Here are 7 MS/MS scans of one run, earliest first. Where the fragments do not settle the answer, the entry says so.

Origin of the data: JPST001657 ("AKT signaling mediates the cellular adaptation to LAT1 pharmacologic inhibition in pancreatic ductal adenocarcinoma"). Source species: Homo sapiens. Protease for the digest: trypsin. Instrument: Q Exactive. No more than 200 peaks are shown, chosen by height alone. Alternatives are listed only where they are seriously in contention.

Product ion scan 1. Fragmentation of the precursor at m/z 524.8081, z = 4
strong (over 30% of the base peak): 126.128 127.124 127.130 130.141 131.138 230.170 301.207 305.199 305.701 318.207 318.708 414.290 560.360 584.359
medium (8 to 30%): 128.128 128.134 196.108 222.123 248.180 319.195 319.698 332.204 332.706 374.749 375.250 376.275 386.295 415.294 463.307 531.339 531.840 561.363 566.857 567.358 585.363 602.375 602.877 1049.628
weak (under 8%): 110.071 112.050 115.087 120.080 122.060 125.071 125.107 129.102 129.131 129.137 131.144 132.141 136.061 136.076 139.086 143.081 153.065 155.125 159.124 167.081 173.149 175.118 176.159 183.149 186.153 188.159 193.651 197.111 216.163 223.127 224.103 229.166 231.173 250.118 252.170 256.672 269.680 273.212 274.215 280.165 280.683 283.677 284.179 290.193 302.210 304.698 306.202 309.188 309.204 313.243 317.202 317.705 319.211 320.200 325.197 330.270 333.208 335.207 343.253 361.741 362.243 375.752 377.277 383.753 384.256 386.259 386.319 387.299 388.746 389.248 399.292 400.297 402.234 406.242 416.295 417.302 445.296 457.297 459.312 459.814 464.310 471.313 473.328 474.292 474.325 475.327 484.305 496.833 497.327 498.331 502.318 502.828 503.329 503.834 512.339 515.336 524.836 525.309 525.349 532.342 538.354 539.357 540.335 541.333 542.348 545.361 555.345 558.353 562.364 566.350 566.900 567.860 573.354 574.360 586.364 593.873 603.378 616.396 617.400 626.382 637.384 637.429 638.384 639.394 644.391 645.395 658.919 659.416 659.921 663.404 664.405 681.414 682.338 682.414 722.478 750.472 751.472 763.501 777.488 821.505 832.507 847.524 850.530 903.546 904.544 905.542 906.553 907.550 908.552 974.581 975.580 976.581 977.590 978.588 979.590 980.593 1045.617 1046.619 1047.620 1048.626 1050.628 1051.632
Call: (+229.16)-AITS(+79.97)PLAAGSK(+229.16)PSK(+229.16) at M+1
Probability correct: 98%
Modifications: a TMT 6/10/11-plex tag on the N-terminus, phosphorylation on S4, a TMT 6/10/11-plex tag on K11 and a TMT 6/10/11-plex tag on K14
From protein: HMG domain-containing protein 4 (HMGXB4, Q9UGU5)
Interpreted peaks:
126.128: reporter
127.124: reporter
127.130: reporter
128.128: reporter
128.134: reporter
129.131: reporter
129.137: reporter
130.141: reporter
131.138: reporter
131.144: reporter
132.141: reporter 13C
230.170: whole tag
231.173: whole tag 13C
273.212: a1
274.215: a1 13C
280.683: y3++
301.207: b1
302.210: b1 13C
376.275: y1
377.277: y1 13C
386.295: a2
387.299: a2 13C
414.290: b2
415.294: b2 13C
416.295: b2 13C2
445.296: y2-H2O
459.312: y4++
459.814: y4++ 13C
463.307: y2
464.310: y2 13C
484.305: int(GSK(+229.16)-H2O)
497.327: b3-H2O
498.331: b3-H2O 13C
502.318: int(GSK(+229.16))
502.828: y5++
503.329: y5++ 13C
503.834: y5++ 13C2
515.336: b3
531.339: y6++
531.840: y6++ 13C
532.342: y6++ 13C2
542.348: y3-H2O
560.360: y3
561.363: y3 13C
562.364: y3 13C2
566.857: y7++
567.358: y7++ 13C
567.860: y7++ 13C2
573.354: int(AGSK(+229.16))
574.360: int(AGSK(+229.16)) 13C
584.359: b4-H3PO4
585.363: b4-H3PO4 13C
586.364: b4-H3PO4 13C2
602.375: y8++
602.877: y8++ 13C
603.378: y8++ 13C2
658.919: y9++
659.416: y9++ 13C
659.921: y9++ 13C2
681.414: b5-H3PO4
682.338: b4
682.414: b5-H3PO4 13C

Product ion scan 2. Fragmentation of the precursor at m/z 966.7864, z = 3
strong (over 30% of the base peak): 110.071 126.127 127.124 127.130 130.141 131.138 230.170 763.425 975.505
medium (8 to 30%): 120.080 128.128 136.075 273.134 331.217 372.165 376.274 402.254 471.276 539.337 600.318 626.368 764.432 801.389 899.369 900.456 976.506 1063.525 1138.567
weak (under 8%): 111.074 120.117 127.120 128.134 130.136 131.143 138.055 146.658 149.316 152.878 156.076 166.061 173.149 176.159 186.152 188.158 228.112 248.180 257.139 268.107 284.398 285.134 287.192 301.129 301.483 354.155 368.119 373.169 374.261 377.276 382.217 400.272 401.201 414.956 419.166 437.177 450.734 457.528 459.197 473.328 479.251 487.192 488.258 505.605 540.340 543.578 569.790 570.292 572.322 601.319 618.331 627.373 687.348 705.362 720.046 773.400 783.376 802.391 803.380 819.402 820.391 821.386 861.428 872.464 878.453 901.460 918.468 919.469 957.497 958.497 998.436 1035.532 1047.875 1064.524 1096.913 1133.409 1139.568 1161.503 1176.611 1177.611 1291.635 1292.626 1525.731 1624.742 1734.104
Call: (+229.16)-TASES(+79.97)NVYLNSFHYPDHSYK(+229.16) at M+1
Probability correct: 60%
Close rivals: (+229.16)-TAS(+79.97)ESNVYLNSFHYPDHSYK(+229.16) at M+1 - 40%
The site of the modification is ambiguous.
From protein: Pleckstrin homology-like domain family B member 2 (PHLDB2, Q86SQ0)
Interpreted peaks, taking the likeliest candidate:
110.071: H immonium
111.074: H immonium 13C
120.080: F immonium
126.127: reporter
127.120: reporter
127.124: reporter
127.130: reporter
128.128: reporter
128.134: reporter
130.136: reporter
130.141: reporter
131.138: reporter
131.143: reporter
136.075: Y immonium
230.170: whole tag
257.139: int(FH-CO)
273.134: int(HY-CO)
285.134: int(FH)
301.129: int(HY)
331.217: b1
354.155: int(SFH-H2O)
372.165: int(SFH)
373.169: int(SFH) 13C
374.261: a2
376.274: y1
377.276: y1 13C
382.217: y4++
402.254: b2
437.177: int(PDHS)
471.276: b3-H2O
479.251: y6-H2O++
488.258: y6++
539.337: y2
540.340: y2 13C
569.790: y7++
570.292: y7++ 13C
600.318: b4-H2O
601.319: b4-H2O 13C
618.331: b4
626.368: y3
627.373: y3 13C
687.348: b5-H3PO4
763.425: y4
764.432: y4 13C
801.389: b6-H3PO4
802.391: b6-H3PO4 13C
803.380: y11-H2O++
861.428: y5-NH3
878.453: y5
899.369: b6
900.456: b7-H3PO4
901.460: b7-H3PO4 13C
957.497: y6-H2O
958.497: y6-H2O 13C
975.505: y6
976.506: y6 13C
998.436: b7
1063.525: b8-H3PO4
1064.524: b8-H3PO4 13C
1138.567: y7
1139.568: y7 13C
1161.503: b8
1176.611: b9-H3PO4
1177.611: b9-H3PO4 13C

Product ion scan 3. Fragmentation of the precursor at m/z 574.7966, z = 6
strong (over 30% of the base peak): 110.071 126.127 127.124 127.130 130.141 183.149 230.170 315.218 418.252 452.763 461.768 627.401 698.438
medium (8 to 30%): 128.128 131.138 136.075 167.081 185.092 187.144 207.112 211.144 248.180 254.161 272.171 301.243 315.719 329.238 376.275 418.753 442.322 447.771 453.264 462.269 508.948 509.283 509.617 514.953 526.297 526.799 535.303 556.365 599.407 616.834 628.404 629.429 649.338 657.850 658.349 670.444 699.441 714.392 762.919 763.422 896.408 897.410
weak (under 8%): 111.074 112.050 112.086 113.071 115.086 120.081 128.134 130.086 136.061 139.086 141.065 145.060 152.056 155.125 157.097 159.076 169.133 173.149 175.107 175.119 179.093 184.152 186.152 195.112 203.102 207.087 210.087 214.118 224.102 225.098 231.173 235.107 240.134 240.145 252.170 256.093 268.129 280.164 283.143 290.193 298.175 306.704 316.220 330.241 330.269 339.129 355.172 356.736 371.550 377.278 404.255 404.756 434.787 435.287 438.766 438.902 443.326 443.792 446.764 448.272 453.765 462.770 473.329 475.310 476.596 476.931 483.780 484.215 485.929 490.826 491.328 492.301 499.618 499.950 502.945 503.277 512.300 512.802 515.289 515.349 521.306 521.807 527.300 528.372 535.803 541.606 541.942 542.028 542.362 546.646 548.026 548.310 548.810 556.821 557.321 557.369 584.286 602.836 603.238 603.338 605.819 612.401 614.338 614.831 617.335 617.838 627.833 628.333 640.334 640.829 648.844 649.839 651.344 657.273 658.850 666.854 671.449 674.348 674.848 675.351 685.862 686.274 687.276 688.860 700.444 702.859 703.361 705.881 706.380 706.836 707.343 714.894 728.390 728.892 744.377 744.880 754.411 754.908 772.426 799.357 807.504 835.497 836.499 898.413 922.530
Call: (+229.16)-VINAAHSFYN(+0.98)GTTTLPISDEDRT(+79.97)PRK(+229.16) at M+1
Probability correct: 90%
Modifications: a TMT 6/10/11-plex tag on the N-terminus, deamidation on N10, phosphorylation on T23 and a TMT 6/10/11-plex tag on K26
From protein: GMP synthase [glutamine-hydrolyzing] (GMPS, P49915)
Interpreted peaks:
110.071: H immonium
111.074: H immonium 13C
112.086: R-NH3 immonium
120.081: F immonium
126.127: reporter
127.124: reporter
127.130: reporter
128.128: reporter
128.134: reporter
130.141: reporter
131.138: reporter
136.075: Y immonium
141.065: int(GT-H2O)
159.076: int(GT)
175.107: int(TT-CO)
183.149: int(LP-CO)
184.152: int(LP-CO) 13C
185.092: int(TT-H2O)
203.102: int(TT)
207.087: int(HS-H2O)
207.112: int(SF-CO)
211.144: int(LP)
225.098: int(HS)
230.170: whole tag
231.173: whole tag 13C
235.107: int(SF)
254.161: int(PR)
280.164: int(PIS-H2O)
298.175: int(PIS)
301.243: a1
306.704: y3-NH3++
315.218: y3++
315.719: y3++ 13C
316.220: y3++ 13C2
329.238: b1
330.241: b1 13C
356.736: y4-H3PO4++
376.275: y1
377.278: y1 13C
418.252: b6++
418.753: b6++ 13C
434.787: y5-H3PO4++
435.287: y5-H3PO4++ 13C
442.322: b2
443.326: b2 13C
452.763: b7-H2O++
453.264: b7-H2O++ 13C
453.765: b7-H2O++ 13C2
461.768: b7++
462.269: b7++ 13C
462.770: b7++ 13C2
483.780: y5++
492.301: y6-H3PO4++
515.349: y2-NH3
526.297: b8-H2O++
526.799: b8-H2O++ 13C
527.300: b8-H2O++ 13C2
528.372: a3
535.303: b8++
535.803: b8++ 13C
541.606: y11+++
541.942: y11+++ 13C
556.365: b3
556.821: y7-H3PO4++
557.321: y7-H3PO4++ 13C
557.369: b3 13C
599.407: a4
612.401: y3-NH3
614.338: y8-H3PO4++
616.834: b9++
617.335: b9++ 13C
617.838: b9++ 13C2
627.401: b4
628.404: b4 13C
629.429: y3
657.273: int(PISDED)
657.850: y9-H3PO4++
658.349: y9-H3PO4++ 13C
658.850: y9-H3PO4++ 13C2
670.444: a5
671.449: a5 13C
674.348: b10++
674.848: b10++ 13C
675.351: b10++ 13C2
698.438: b5
699.441: b5 13C
700.444: b5 13C2
702.859: b11++
703.361: b11++ 13C
706.836: y9++
707.343: y9++ 13C
714.392: y10-H3PO4++
714.894: y10-H3PO4++ 13C
744.377: b12-H2O++
744.880: b12-H2O++ 13C
762.919: y11-H3PO4++
763.422: y11-H3PO4++ 13C
807.504: a6
835.497: b6
836.499: b6 13C
922.530: b7

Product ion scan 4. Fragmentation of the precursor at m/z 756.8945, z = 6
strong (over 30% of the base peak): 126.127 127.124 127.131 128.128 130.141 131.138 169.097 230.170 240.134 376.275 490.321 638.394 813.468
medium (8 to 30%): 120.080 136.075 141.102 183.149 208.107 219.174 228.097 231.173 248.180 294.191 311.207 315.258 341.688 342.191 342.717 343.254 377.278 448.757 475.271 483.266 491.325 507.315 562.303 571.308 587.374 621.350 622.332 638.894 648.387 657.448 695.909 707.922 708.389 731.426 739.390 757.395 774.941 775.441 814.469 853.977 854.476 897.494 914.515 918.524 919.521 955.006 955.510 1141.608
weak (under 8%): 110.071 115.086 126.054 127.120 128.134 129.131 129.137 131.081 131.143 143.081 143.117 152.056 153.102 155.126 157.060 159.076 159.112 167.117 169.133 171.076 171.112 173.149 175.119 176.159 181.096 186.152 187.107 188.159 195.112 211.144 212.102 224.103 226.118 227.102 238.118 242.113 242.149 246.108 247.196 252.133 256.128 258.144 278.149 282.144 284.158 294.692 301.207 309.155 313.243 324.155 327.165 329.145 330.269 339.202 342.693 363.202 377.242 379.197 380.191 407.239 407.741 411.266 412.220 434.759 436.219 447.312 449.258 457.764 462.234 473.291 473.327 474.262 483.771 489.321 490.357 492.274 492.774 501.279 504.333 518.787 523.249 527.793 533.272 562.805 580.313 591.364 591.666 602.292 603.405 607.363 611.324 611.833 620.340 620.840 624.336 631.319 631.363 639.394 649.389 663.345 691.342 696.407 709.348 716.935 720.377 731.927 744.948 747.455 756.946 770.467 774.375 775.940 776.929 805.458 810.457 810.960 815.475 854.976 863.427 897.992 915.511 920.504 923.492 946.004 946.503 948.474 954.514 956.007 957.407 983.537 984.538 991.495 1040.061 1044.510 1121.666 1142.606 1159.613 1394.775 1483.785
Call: (+229.16)-IFPPETS(+79.97)ASVAATPPPSTASAPAAVNSSASADK(+229.16)PLSNMK(+229.16) at M+1
Probability correct: 85%
Close rivals: (+229.16)-IFPPET(+79.97)SASVAATPPPSTASAPAAVNSSASADK(+229.16)PLSNMK(+229.16) at M+1 - 10%
The site of the modification is ambiguous.
Modifications: a TMT 6/10/11-plex tag on the N-terminus, phosphorylation on S7, a TMT 6/10/11-plex tag on K33 and a TMT 6/10/11-plex tag on K39
From protein: Poly [ADP-ribose] polymerase 1 (PARP1, P09874)
Interpreted peaks, taking the likeliest candidate:
120.080: F immonium
126.127: reporter
127.120: reporter
127.124: reporter
127.131: reporter
128.128: reporter
128.134: reporter
129.131: reporter
129.137: reporter
130.141: reporter
131.138: reporter
131.143: reporter
228.097: int(SSA-H2O)
230.170: whole tag
231.173: whole tag 13C
238.118: int(SAP-H2O)
240.134: int(APA)
242.149: int(VAA)
246.108: int(SSA)
256.128: int(SAP)
258.144: int(ASV)
282.144: int(PPS)
315.258: a1
324.155: int(PPE)
327.165: int(ASAP)
339.202: int(PAAV)
343.254: b1
376.275: y1
377.278: y1 13C
379.197: int(PPPS)
412.220: int(PLSN)
490.321: b2
491.325: b2 13C
507.315: y2
587.374: b3
631.363: int(SADK(+229.16))
638.394: y7++
638.894: y7++ 13C
639.394: y7++ 13C2
695.909: y8++
696.407: y8++ 13C
708.389: y4
731.426: y9++
731.927: y9++ 13C
774.941: y10++
775.441: y10++ 13C
775.940: y10++ 13C2
810.457: y11++
810.960: y11++ 13C
813.468: b5
814.469: b5 13C
815.475: b5 13C2
853.977: y12++
854.476: y12++ 13C
854.976: y12++ 13C2
897.494: y13++
897.992: y13++ 13C
914.515: b6
915.511: b6 13C
918.524: y6
919.521: y6 13C
946.004: y14-NH3++
946.503: y14-NH3++ 13C
954.514: y14++
983.537: b7-H3PO4
984.538: b7-H3PO4 13C
1141.608: b9-H3PO4
1142.606: b9-H3PO4 13C
1483.785: b13-H3PO4

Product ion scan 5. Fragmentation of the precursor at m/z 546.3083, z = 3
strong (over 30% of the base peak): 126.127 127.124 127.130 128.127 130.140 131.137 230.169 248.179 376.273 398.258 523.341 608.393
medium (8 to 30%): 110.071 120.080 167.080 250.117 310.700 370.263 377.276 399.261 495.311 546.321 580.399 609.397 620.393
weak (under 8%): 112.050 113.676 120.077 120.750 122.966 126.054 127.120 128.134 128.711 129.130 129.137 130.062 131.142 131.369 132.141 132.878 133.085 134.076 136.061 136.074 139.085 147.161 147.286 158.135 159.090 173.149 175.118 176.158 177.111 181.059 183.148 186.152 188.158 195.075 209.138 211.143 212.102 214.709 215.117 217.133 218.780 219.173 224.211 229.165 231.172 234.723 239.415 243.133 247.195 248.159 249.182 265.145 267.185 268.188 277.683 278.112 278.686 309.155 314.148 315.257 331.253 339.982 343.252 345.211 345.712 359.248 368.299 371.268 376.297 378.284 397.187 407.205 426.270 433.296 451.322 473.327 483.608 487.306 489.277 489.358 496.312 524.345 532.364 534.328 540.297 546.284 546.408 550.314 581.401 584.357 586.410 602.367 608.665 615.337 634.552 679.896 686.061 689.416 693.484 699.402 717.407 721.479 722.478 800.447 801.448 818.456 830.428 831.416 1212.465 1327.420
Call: (+229.16)-PAPLLES(+79.97)PFK(+229.16)
Probability correct: 99%
Modifications: a TMT 6/10/11-plex tag on the N-terminus, phosphorylation on S7 and a TMT 6/10/11-plex tag on K10
Precursor mass error: -0.7 ppm
From protein: AP-3 complex subunit beta-1 (AP3B1, O00203)
Interpreted peaks:
120.080: F immonium
126.127: reporter
127.120: reporter
127.124: reporter
127.130: reporter
128.127: reporter
128.134: reporter
129.130: reporter
129.137: reporter
130.140: reporter
131.137: reporter
131.142: reporter
132.141: reporter 13C
183.148: int(PL-CO)
211.143: int(PL)
230.169: whole tag
231.172: whole tag 13C
243.133: int(LE)
310.700: y3++
345.211: y4-H3PO4++
345.712: y4-H3PO4++ 13C
359.248: y1-NH3
370.263: a2
371.268: a2 13C
376.273: y1
377.276: y1 13C
398.258: b2
399.261: b2 13C
495.311: b3
496.312: b3 13C
523.341: y2
524.345: y2 13C
540.297: parent-H2O+++
580.399: a4
581.401: a4 13C
608.393: b4
609.397: b4 13C
620.393: y3
689.416: y4-H3PO4
693.484: a5
721.479: b5
722.478: b5 13C
818.456: y5-H3PO4

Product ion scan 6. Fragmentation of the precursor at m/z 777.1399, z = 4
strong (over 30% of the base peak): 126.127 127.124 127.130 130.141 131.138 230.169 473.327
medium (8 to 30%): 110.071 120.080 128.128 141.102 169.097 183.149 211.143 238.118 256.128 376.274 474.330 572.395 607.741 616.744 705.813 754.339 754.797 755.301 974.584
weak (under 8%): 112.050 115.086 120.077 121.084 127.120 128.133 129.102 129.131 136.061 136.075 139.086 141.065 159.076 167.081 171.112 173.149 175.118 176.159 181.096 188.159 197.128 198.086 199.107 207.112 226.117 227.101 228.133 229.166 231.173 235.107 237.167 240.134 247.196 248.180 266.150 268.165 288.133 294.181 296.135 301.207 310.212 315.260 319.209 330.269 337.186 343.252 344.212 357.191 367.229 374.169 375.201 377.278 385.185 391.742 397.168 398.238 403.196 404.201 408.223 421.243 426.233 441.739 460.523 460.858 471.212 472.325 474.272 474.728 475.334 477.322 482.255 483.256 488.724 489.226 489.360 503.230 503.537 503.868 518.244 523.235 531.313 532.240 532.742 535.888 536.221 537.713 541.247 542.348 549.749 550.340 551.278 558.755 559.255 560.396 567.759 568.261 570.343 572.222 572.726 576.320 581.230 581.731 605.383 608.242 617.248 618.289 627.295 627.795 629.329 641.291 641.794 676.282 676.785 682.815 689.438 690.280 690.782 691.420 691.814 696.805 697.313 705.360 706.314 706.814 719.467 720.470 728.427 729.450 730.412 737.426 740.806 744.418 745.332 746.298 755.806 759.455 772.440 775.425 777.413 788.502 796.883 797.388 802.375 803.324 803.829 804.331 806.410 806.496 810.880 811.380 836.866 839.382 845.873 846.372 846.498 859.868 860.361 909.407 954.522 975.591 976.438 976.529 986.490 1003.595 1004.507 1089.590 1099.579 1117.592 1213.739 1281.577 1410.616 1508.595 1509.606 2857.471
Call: (+229.16)-HDSSGS(+79.97)GHSAFEPLVASGVPASFVPK(+229.16)
Probability correct: 35%
Close rivals: (+229.16)-HDS(+79.97)SGSGHSAFEPLVASGVPASFVPK(+229.16) - 30%; (+229.16)-HDSS(+79.97)GSGHSAFEPLVASGVPASFVPK(+229.16) - 30%
The site of the modification is ambiguous.
From protein: Nuclear envelope pore membrane protein POM 121C (POM121C, A8CG34)
Interpreted peaks, taking the likeliest candidate:
110.071: H immonium
120.080: F immonium
121.084: F immonium 13C
126.127: reporter
127.120: reporter
127.124: reporter
127.130: reporter
128.128: reporter
128.133: reporter
129.131: reporter
130.141: reporter
131.138: reporter
141.065: int(SA-H2O)
141.102: int(PA-CO)
159.076: int(SA)
169.097: int(PA)
171.112: int(VA)
183.149: int(PL-CO)
197.128: int(VP)
199.107: int(EP-CO)
207.112: int(SF-CO)
211.143: int(PL)
227.101: int(EP)
230.169: whole tag
231.173: whole tag 13C
235.107: int(SF)
237.167: y2++
238.118: int(PAS-H2O)
256.128: int(PAS)
268.165: int(VPA)
296.135: int(HSA)
310.212: int(PLV)
367.229: b1
374.169: int(FEP)
376.274: y1
377.278: y1 13C
403.196: int(PASF)
404.201: int(PASF) 13C
460.523: b11+++
460.858: b11+++ 13C
473.327: y2
474.330: y2 13C
475.334: y2 13C2
482.255: b2
483.256: b2 13C
488.724: b8-H3PO4++
489.226: b8-H3PO4++ 13C
503.537: b12+++
503.868: b12+++ 13C
532.240: b9-H3PO4++
532.742: b9-H3PO4++ 13C
535.888: b13+++
536.221: b13+++ 13C
537.713: b8++
551.278: b3-H2O
567.759: b10-H3PO4++
568.261: b10-H3PO4++ 13C
572.222: b9-H2O++
572.395: y3
572.726: b9-H2O++ 13C
581.230: b9++
581.731: b9++ 13C
607.741: b10-H2O++
608.242: b10-H2O++ 13C
616.744: b10++
617.248: b10++ 13C
641.291: b11-H3PO4++
641.794: b11-H3PO4++ 13C
690.280: b11++
690.782: b11++ 13C
705.813: b12-H3PO4++
706.314: b12-H3PO4++ 13C
706.814: b12-H3PO4++ 13C2
719.467: y4
720.470: y4 13C
754.339: b13-H3PO4++
754.797: b12++
755.301: b12++ 13C
755.806: b12++ 13C2
803.324: b13++
803.829: b13++ 13C
804.331: b13++ 13C2
806.496: y5
810.880: b14-H3PO4++
811.380: b14-H3PO4++ 13C
839.382: b7-H3PO4
859.868: b14++
909.407: b15++
974.584: y7
975.591: y7 13C
976.438: b8-H3PO4
1281.577: b11-H3PO4
1410.616: b12-H3PO4
1508.595: b12
1509.606: b12 13C

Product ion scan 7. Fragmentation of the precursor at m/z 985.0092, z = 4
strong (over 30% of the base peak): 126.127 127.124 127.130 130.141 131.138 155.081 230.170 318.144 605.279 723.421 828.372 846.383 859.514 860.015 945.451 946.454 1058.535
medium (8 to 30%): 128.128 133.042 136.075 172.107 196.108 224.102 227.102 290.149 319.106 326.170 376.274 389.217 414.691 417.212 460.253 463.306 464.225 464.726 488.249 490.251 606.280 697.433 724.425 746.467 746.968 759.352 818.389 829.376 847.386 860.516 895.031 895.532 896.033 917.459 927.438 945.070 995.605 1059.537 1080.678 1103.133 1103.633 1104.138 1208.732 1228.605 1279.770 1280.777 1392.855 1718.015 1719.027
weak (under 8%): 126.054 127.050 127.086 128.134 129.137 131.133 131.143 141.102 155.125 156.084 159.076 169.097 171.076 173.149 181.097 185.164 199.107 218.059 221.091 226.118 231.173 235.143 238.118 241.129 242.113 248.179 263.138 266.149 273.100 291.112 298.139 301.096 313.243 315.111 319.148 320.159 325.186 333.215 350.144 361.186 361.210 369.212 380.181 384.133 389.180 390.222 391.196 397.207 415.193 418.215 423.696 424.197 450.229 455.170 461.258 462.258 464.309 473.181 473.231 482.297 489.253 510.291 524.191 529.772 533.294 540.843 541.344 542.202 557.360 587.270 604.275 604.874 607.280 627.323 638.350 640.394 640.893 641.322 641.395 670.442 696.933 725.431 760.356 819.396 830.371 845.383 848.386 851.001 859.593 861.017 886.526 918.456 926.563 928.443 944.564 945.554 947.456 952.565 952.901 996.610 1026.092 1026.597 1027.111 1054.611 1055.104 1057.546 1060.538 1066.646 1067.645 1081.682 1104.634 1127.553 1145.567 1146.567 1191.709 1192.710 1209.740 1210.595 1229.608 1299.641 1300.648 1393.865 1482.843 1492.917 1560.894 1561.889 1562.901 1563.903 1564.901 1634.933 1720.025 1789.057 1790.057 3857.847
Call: (+229.16)-MEDPGS(+79.97)VLSTAC(+57.02)GTP(+15.99)GYVAPEVLAQK(+229.16)PYSK(+229.16) at M+1
Probability correct: 99%
Modifications: a TMT 6/10/11-plex tag on the N-terminus, phosphorylation on S6, carbamidomethylation on C12, oxidation on P15, a TMT 6/10/11-plex tag on K26 and a TMT 6/10/11-plex tag on K30
From protein: Calcium/calmodulin-dependent protein kinase type 1 (CAMK1, Q14012)
Interpreted peaks:
126.127: reporter
127.124: reporter
127.130: reporter
128.128: reporter
128.134: reporter
129.137: reporter
130.141: reporter
131.133: reporter
131.138: reporter
131.143: reporter
133.042: C(cam) immonium
136.075: Y immonium
230.170: whole tag
231.173: whole tag 13C
298.139: int(APE)
301.096: int(C(+57.02)GT-H2O)
319.106: int(C(+57.02)GT)
320.159: int(GYV)
326.170: int(PEV)
333.215: a1
361.210: b1
376.274: y1
391.196: int(GYVA)
397.207: int(VAPE)
463.306: y2
464.309: y2 13C
490.251: b2
510.291: int(PEVLA)
540.843: y5++
541.344: y5++ 13C
557.360: int(AQK(+229.16))
587.270: b3-H2O
604.874: y6++
605.279: b3
606.280: b3 13C
607.280: b3 13C2
638.350: int(PEVLAQ)
640.394: y7++
640.893: y7++ 13C
641.395: y7++ 13C2
670.442: int(LAQK(+229.16))
696.933: y8++
697.433: y8++ 13C
723.421: y4
724.425: y4 13C
725.431: y4 13C2
746.467: y9++
746.968: y9++ 13C
759.352: b5
760.356: b5 13C
828.372: b6-H3PO4
829.376: b6-H3PO4 13C
851.001: y11-NH3++
859.514: y11++
860.015: y11++ 13C
860.516: y11++ 13C2
861.017: y11++ 13C3
886.526: y12-NH3++
895.031: y12++
895.532: y12++ 13C
896.033: y12++ 13C2
927.438: b7-H3PO4
928.443: b7-H3PO4 13C
944.564: y13++
945.070: y13++ 13C
1026.092: y14++
1026.597: y14++ 13C
1054.611: y15++
1055.104: y15++ 13C
1080.678: y5
1081.682: y5 13C
1127.553: b9-H3PO4
1191.709: y6-NH3
1192.710: y6-NH3 13C
1208.732: y6
1209.740: y6 13C
1228.605: b10-H3PO4
1229.608: b10-H3PO4 13C
1279.770: y7
1280.777: y7 13C
1299.641: b11-H3PO4
1300.648: b11-H3PO4 13C
1392.855: y8
1393.865: y8 13C
1718.015: y11
1719.027: y11 13C
1720.025: y11 13C2
1789.057: y12
1790.057: y12 13C